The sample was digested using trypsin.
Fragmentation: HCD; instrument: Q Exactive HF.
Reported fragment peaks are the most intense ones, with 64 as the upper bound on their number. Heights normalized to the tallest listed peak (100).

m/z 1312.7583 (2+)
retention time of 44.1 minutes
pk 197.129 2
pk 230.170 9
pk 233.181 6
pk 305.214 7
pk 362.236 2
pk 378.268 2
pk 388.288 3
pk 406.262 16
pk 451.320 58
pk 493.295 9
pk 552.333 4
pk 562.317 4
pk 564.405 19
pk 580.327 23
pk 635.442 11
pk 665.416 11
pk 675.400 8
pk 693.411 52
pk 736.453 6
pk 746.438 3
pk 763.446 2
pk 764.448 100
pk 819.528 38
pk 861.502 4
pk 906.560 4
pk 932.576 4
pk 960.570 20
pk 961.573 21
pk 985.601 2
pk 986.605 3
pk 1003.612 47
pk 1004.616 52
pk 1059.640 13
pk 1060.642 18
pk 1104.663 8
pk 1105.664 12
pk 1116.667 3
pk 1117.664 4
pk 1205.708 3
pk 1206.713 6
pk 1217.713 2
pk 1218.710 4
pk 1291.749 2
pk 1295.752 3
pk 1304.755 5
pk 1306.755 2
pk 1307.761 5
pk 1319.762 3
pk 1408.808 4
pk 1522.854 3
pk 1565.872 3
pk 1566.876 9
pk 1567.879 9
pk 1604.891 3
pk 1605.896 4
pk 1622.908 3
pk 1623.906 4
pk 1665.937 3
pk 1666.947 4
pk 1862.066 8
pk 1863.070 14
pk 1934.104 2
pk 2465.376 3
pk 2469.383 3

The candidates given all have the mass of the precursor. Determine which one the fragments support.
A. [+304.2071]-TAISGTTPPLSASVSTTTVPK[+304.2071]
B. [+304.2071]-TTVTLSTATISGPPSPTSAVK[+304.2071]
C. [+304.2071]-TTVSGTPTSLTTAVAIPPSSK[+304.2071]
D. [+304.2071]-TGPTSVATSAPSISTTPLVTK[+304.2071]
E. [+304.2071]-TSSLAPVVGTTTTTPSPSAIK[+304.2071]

It is E, [+304.2071]-TSSLAPVVGTTTTTPSPSAIK[+304.2071].

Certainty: 0.99
Peak labels:
451.32 → y1
564.41 → y2
635.44 → y3
819.53 → y5
906.56 → y6
1003.61 → y7
1104.66 → y8
1205.71 → y9
1306.76 → y10
1565.87 → y13
406.26 → b1
493.30 → b2
580.33 → b3
693.41 → b4
764.45 → b5
861.50 → b6
960.57 → b7
1059.64 → b8
1116.67 → b9
1217.71 → b10
985.60 → y7-H2O
562.32 → b3-H2O
675.40 → b4-H2O
746.44 → b5-H2O
378.27 → a1
552.33 → a3
665.42 → a4
736.45 → a5
932.58 → a7
197.13 → internal PV
305.21 → tag ion
961.57 → b7 iso1
1004.62 → y7 iso1
1117.66 → b9 iso1